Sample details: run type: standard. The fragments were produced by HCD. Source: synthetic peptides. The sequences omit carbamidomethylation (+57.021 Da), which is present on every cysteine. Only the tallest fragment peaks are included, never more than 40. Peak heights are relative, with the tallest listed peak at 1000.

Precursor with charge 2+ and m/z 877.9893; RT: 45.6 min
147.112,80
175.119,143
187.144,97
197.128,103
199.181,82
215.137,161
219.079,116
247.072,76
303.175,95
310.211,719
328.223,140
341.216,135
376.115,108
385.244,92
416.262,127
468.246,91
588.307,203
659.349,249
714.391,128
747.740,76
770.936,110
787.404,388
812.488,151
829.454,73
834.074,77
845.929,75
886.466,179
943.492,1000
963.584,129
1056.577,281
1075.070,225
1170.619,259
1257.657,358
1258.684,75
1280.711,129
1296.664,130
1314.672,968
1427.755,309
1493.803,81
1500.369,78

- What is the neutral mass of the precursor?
  Neutral mass = 2 × (m/z − 1.00728) = 1753.964 Da.

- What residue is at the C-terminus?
  Arginine (R).

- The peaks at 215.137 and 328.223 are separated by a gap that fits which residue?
  With a residue mass of 113.084, leucine or isoleucine (L/I) matches the gap of 113.086.

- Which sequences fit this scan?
  ITILGSNLGVQAGDIQR (99%)

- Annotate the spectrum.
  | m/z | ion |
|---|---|
| 175.119 | y1+ |
| 187.144 | a2+ |
| 197.128 | b2-H2O+ |
| 215.137 | b2+ |
| 303.175 | y2+ |
| 310.211 | b3-H2O+ |
| 328.223 | b3+ |
| 385.244 | internal TILG |
| 416.262 | y3+ |
| 588.307 | y5+ |
| 659.349 | y6+ |
| 714.391 | y14++ |
| 770.936 | y15++ |
| 787.404 | y7+ |
| 812.488 | b8+ |
| 886.466 | y8+ |
| 943.492 | y9+ |
| 1056.577 | y10+ |
| 1170.619 | y11+ |
| 1257.657 | y12+ |
| 1296.664 | y13-H2O+ |
| 1314.672 | y13+ |
| 1427.755 | y14+ |

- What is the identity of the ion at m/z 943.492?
  The ion at m/z 943.492 is y9+, corresponding to the last 9 residues (GVQAGDIQR), charge 1+.

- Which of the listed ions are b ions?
  b2, b3 and b8.

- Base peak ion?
  mz=943.492; ion=y9+; description=the last 9 residues (GVQAGDIQR), charge 1+

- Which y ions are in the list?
  y1, y2, y3, y5, y6, y7, y8, y9, y10, y11, y12, y13, y14 and y15.